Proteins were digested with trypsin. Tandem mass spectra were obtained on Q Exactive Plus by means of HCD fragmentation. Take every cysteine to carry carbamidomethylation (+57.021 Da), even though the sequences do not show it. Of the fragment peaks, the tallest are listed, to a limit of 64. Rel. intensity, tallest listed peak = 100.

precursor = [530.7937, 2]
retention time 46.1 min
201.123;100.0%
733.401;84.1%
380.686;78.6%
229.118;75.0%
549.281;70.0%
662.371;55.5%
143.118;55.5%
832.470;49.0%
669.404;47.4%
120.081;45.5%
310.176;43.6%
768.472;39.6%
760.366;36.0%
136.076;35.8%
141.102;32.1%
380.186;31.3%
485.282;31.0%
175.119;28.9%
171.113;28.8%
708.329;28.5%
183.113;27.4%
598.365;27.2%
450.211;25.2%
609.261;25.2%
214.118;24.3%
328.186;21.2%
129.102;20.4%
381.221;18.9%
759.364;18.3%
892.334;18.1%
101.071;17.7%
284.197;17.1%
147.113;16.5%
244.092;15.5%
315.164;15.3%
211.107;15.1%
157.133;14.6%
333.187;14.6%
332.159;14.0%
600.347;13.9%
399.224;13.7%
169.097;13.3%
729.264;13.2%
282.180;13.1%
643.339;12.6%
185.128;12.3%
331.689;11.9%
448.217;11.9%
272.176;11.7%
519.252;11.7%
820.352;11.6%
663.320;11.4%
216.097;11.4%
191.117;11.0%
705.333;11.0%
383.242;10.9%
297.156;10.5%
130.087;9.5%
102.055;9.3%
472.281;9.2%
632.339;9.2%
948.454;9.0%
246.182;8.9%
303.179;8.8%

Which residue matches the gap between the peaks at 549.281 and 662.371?
Delta = 113.090; match: leucine or isoleucine (L/I) (residue mass 113.084).

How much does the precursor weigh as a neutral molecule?
Multiplying (m/z − 1.00728) by 2 gives a neutral mass of 1059.573 Da.

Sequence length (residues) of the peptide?
Number of residues: 9.

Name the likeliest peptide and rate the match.
EVVAIVM[+15.9949]QR
P(correct): 99%

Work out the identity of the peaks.
immonium Q = 101.07 | a1 = 102.06 | y1 = 175.12 | a2 = 201.12 | b2-H2O = 211.11 | b2 = 229.12 | int VAI = 284.20 | y2 = 303.18 | b3-H2O = 310.18 | b3 = 328.19 | y5^2 = 331.69 | b4 = 399.22 | y3 = 450.21 | y4-CH4SO = 485.28 | y4 = 549.28 | y5-CH4SO = 598.37 | y5 = 662.37 | y6-CH4SO = 669.40 | y6 = 733.40 | y7-CH4SO = 768.47 | y7 = 832.47